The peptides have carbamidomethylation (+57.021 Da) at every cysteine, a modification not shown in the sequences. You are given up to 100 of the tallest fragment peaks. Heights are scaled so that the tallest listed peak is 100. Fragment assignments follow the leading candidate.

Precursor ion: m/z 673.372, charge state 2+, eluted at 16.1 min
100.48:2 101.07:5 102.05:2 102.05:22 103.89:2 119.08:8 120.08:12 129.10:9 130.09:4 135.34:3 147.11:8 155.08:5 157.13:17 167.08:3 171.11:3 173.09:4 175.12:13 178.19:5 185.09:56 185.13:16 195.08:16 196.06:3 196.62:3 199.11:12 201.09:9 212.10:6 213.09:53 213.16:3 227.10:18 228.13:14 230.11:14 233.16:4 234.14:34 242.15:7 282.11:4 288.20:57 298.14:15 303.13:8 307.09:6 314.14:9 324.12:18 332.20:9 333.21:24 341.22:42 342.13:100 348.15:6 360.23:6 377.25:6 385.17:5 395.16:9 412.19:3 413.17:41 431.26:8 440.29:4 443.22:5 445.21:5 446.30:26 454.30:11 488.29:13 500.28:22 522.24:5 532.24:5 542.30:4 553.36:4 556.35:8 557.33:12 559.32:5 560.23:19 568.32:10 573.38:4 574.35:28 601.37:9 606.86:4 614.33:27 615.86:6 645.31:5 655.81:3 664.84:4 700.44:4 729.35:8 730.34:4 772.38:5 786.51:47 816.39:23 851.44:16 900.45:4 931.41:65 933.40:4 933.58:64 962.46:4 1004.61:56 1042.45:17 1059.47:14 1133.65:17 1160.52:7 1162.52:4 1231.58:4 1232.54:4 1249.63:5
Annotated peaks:
147.11,y_1+ +K
234.14,y_2+ +S
333.21,y_3+ +V
446.30,y_4+ +I
574.35,y_5+ +Q
786.51,y_7+ +LV
933.58,y_8+ +F
1004.61,y_9+ +A
1133.65,y_10+ +E
615.86,y_11++ +P
213.09,b_2+ +DP
342.13,b_3+ +E
413.17,b_4+ +A
560.23,b_5+ +F
772.38,b_7+ +LV
900.45,b_8+ +Q
129.10,y_1-H2O+
130.09,y_1-NH3+
556.35,y_5-H2O+
557.33,y_5-NH3+
606.86,y_11-H2O++
195.08,b_2-H2O+
324.12,b_3-H2O+
395.16,b_4-H2O+
185.09,a_2+
314.14,a_3+
385.17,a_4+
532.24,a_5+
173.09,int(EA-CO)
199.11,int(PE-CO)
201.09,int(EA)
213.16,int(LV)
227.10,int(PE)
228.13,int(VQ)
242.15,int(QI)
298.14,int(PEA)
332.20,int(AFL)
341.22,int(LVQ)
348.15,int(EAF)
360.23,int(FLV)
431.26,int(AFLV)
440.29,int(VQIV)
445.21,int(PEAF)
454.30,int(LVQI)
488.29,int(FLVQ)
101.07,Imm-Q
102.05,Imm-E
120.08,Imm-F
Call: DPEAFLVQIVSK
P(correct): 99%
PTMs: none
Cleavages seen: 10 of 11
Measured neutral mass: 1344.729 Da

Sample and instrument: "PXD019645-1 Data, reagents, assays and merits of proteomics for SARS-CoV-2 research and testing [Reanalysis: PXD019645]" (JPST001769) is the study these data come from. The data also served to build spectral libraries for DIA and PRM assays of SARS-CoV-2 proteins. Protein cleavage by trypsin. The spectra were recorded on Orbitrap Fusion Lumos.